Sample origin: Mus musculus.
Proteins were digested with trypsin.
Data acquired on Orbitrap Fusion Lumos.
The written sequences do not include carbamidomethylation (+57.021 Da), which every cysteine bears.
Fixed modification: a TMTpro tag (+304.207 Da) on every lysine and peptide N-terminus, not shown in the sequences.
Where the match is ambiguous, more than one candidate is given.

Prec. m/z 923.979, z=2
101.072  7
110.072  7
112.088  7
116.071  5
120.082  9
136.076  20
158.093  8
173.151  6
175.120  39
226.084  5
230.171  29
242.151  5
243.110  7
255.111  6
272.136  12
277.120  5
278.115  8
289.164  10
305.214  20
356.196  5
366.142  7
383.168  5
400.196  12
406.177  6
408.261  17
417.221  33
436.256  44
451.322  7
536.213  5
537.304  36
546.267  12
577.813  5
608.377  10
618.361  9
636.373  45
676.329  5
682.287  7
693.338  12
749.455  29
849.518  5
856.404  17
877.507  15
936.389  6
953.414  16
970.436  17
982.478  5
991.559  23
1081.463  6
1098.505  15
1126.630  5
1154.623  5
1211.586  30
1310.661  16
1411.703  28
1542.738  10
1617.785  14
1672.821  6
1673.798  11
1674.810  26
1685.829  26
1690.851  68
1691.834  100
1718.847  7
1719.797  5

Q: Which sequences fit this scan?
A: MTVLQNYFEQNR
Certainty: secure, 99%

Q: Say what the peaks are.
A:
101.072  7 Imm-Q
110.072  7 none
112.088  7 Imm-R-NH3
116.071  5 none
120.082  9 Imm-F
136.076  20 Imm-Y
158.093  8 y1-NH3
173.151  6 none
175.120  39 y1
226.084  5 none
230.171  29 none
242.151  5 LQ internal
243.110  7 QN internal
255.111  6 none
272.136  12 y2-NH3
277.120  5 FE internal
278.115  8 NY internal
289.164  10 y2
305.214  20 intact tag
356.196  5 LQN internal
366.142  7 none
383.168  5 none
400.196  12 y3-NH3
406.177  6 none
408.261  17 a1
417.221  33 y3
436.256  44 b1
451.322  7 none
536.213  5 none
537.304  36 b2
546.267  12 y4
577.813  5 none
608.377  10 a3
618.361  9 b3-H2O
636.373  45 b3
676.329  5 none
682.287  7 none
693.338  12 y5
749.455  29 b4
849.518  5 a5
856.404  17 y6
877.507  15 b5
936.389  6 none
953.414  16 y7-NH3
970.436  17 y7
982.478  5 none
991.559  23 b6
1081.463  6 y8-NH3
1098.505  15 y8
1126.630  5 a7
1154.623  5 b7
1211.586  30 y9
1310.661  16 y10
1411.703  28 y11
1542.738  10 none
1617.785  14 none
1672.821  6 b11
1673.798  11 none
1674.810  26 none
1685.829  26 none
1690.851  68 none
1691.834  100 none
1718.847  7 none
1719.797  5 none

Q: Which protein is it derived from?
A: V-type proton ATPase subunit G 1 (Atp6v1g1, Q9CR51), residues 81 to 92.

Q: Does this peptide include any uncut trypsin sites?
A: No missed sites.

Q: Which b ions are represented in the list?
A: b1, b2, b3, b4, b5, b6, b7 and b11.

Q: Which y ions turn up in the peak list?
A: y1, y2, y3, y4, y5, y6, y7, y8, y9, y10 and y11.